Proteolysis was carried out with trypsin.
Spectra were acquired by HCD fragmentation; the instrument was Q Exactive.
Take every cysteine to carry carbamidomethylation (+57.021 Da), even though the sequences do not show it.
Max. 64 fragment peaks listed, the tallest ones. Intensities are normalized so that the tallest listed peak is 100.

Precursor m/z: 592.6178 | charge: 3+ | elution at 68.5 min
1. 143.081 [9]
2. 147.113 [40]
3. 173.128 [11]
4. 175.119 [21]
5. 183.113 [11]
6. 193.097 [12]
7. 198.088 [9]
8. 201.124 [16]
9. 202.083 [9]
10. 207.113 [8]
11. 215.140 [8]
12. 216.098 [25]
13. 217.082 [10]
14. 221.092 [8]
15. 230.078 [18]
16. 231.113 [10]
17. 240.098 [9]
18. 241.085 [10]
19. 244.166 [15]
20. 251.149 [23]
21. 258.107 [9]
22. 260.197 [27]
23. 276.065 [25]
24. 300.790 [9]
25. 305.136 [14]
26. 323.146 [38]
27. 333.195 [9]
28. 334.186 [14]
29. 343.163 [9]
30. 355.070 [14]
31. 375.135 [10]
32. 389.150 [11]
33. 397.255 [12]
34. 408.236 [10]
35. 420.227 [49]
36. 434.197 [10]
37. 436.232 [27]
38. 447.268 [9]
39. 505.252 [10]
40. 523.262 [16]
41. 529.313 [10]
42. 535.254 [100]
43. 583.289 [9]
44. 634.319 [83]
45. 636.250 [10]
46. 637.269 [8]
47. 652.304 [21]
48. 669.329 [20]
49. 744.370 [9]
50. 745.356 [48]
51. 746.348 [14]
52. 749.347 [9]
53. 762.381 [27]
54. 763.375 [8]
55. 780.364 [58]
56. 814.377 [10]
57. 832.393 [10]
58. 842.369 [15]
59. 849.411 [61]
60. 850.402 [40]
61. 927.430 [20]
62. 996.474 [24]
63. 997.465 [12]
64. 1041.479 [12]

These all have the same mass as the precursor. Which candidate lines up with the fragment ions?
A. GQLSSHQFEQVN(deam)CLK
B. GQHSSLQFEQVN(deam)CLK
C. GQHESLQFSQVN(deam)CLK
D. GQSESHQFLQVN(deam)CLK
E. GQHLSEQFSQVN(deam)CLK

GQHLSEQFSQVN(deam)CLK (E).

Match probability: 0.99
Marked peaks:
147.113: y_1+
173.128: int(LS-CO)
183.113: int(LS-H2O)
198.088: int(SQ-H2O)
201.124: int(LS)
216.098: int(SQ)
217.082: int(SE)
240.098: int(EQ-H2O)
251.149: int(HL)
258.107: int(EQ)
260.197: y_2+
276.065: int(N(deam)C)
305.136: b_3-H2O+
323.146: b_3+
343.163: int(QVN(deam))
375.135: int(VN(deam)C)
389.150: int(N(deam)CL)
408.236: a_4+
420.227: y_3+
436.232: b_4+
505.252: b_5-H2O+
523.262: b_5+
535.254: y_4+
634.319: y_5+
652.304: b_6+
745.356: y_6-NH3+
762.381: y_6+
780.364: b_7+
832.393: y_7-NH3+
849.411: y_7+
927.430: b_8+
996.474: y_8+